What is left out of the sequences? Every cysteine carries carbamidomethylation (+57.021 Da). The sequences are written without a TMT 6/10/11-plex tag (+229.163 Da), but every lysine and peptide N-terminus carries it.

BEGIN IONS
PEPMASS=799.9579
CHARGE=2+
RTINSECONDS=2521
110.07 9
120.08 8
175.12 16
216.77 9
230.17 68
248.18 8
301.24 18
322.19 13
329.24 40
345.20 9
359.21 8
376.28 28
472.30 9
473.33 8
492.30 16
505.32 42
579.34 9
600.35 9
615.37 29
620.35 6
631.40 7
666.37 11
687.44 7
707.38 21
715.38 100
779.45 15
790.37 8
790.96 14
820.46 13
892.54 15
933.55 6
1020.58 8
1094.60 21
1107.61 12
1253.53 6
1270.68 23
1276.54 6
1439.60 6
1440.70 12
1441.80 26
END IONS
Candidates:
#1 VYSSLLSDEK - firm
Molecular formula: C66[13C]8H121N13[15N]2O23
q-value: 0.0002
Precursor neutral mass: 1597.901 Da
Assigned peaks:
376.28 → y1
505.32 → y2
620.35 → y3
707.38 → y4
820.46 → y5
933.55 → y6
1020.58 → y7
1107.61 → y8
1270.68 → y9
329.24 → b1
492.30 → b2
579.34 → b3
666.37 → b4
779.45 → b5
892.54 → b6
1094.60 → b8
301.24 → a1
230.17 → intact tag

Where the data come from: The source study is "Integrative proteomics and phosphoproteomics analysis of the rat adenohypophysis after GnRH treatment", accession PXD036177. The material is from Rattus norvegicus. Recorded for this sample: material: adenohypophysis; multiplexed conditions: negative control and GnRH (gonadorelin) treated. Proteins were proteolysed with trypsin. The mass spectrometer used was Q Exactive HF, with HCD as the fragmentation method.